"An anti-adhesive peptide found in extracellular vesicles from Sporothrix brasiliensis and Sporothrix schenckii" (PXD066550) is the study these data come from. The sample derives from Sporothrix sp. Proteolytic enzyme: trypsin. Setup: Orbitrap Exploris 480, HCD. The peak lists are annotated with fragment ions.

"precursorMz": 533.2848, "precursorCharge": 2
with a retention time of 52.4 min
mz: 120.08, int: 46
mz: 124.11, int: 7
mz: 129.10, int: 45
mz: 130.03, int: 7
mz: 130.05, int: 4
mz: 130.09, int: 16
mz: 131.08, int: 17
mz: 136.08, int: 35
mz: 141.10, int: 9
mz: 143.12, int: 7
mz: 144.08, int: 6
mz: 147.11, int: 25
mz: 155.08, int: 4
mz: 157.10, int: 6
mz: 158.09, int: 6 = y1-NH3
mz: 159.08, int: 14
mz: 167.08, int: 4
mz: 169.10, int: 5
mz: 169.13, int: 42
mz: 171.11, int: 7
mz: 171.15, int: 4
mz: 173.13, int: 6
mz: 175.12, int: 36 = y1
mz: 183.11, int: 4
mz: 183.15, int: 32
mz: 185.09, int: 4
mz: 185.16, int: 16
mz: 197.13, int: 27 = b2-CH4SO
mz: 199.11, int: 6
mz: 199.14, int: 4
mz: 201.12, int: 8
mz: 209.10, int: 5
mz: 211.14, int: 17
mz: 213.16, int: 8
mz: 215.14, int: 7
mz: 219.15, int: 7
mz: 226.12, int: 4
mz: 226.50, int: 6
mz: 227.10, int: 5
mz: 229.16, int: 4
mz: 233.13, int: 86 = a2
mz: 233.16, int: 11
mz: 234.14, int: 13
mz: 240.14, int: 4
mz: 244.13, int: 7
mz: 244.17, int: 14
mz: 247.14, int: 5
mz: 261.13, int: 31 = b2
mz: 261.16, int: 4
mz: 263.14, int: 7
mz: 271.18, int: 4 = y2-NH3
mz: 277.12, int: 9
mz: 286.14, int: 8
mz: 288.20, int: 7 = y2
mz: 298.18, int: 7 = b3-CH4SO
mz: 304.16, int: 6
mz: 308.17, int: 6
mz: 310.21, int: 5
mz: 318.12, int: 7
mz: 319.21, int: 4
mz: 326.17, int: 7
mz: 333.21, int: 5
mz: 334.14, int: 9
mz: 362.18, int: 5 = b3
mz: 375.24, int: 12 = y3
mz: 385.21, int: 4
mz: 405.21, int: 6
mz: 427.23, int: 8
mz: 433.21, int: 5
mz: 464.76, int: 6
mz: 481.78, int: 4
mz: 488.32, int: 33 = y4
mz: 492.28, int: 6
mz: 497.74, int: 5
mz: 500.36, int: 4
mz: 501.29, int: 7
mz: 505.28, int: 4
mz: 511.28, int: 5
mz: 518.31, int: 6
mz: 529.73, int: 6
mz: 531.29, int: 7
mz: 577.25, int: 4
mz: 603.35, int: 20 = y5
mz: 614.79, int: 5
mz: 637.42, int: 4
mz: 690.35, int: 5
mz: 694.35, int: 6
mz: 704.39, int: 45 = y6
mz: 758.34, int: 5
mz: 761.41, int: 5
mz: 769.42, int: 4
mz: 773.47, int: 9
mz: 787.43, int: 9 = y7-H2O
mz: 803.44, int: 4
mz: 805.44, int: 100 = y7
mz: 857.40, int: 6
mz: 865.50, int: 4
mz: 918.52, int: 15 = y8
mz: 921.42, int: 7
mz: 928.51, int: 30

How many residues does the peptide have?
Residue count: 9.

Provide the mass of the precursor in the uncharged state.
Subtract 1.00728 from the m/z and multiply the result by 2: 1064.555 Da.

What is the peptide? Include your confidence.
  M[Oxidation]LTTDLSLR, high, 99%